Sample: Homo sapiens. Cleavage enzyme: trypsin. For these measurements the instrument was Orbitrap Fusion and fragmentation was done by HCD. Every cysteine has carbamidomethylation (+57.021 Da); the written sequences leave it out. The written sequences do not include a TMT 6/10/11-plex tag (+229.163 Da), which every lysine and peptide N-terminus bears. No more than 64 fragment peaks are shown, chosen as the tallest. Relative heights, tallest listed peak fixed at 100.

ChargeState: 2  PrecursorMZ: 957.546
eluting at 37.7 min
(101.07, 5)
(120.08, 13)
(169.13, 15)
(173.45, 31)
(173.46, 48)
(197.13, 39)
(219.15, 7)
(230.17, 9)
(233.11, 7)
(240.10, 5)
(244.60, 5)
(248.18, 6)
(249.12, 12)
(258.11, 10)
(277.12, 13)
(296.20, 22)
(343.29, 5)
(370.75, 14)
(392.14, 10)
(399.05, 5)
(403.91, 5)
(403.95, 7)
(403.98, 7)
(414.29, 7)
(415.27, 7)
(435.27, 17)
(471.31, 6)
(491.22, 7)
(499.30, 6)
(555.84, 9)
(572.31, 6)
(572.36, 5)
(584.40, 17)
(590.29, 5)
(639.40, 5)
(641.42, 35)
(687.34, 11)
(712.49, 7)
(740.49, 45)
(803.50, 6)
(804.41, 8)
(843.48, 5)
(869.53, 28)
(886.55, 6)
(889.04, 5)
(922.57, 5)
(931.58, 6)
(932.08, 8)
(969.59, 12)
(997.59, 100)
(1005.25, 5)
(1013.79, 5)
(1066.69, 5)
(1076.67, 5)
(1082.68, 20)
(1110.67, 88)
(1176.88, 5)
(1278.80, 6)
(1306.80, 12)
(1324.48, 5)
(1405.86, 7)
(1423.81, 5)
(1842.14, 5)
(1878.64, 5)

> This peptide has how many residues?
A total of 16 residues.

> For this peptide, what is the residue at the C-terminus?
V = valine.

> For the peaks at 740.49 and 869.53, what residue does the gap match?
The gap amounts to 129.04; the matching residue is glutamate (E) at residue mass 129.04.

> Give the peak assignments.
101.07 -> immonium Q; 120.08 -> immonium F; 169.13 -> PV-CO internal; 197.13 -> PV internal; 230.17 -> intact tag; 233.11 -> y2+; 240.10 -> EQ-H2O internal; 249.12 -> FE-CO internal; 258.11 -> EQ internal; 277.12 -> FE internal; 296.20 -> PVV internal; 392.14 -> FED internal; 414.29 -> b2+; 471.31 -> b3+; 491.22 -> y4-H2O+; 572.31 -> PVVFE internal; 584.40 -> b4+; 641.42 -> b5+; 687.34 -> PVVFED internal; 712.49 -> a6+; 740.49 -> b6+; 804.41 -> y7+; 869.53 -> b7+; 969.59 -> a8+; 997.59 -> b8+; 1082.68 -> a9+; 1110.67 -> b9+; 1278.80 -> a11+; 1306.80 -> b11+; 1405.86 -> b12+

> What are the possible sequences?
ALGLGVEQLPVVFEDV, very high, 99%

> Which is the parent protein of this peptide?
Fatty acid synthase (FASN, P49327), residues 902 to 917.

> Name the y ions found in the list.
y2 and y7.

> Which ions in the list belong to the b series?
b2, b3, b4, b5, b6, b7, b8, b9, b11 and b12.

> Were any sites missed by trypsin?
Zero missed sites.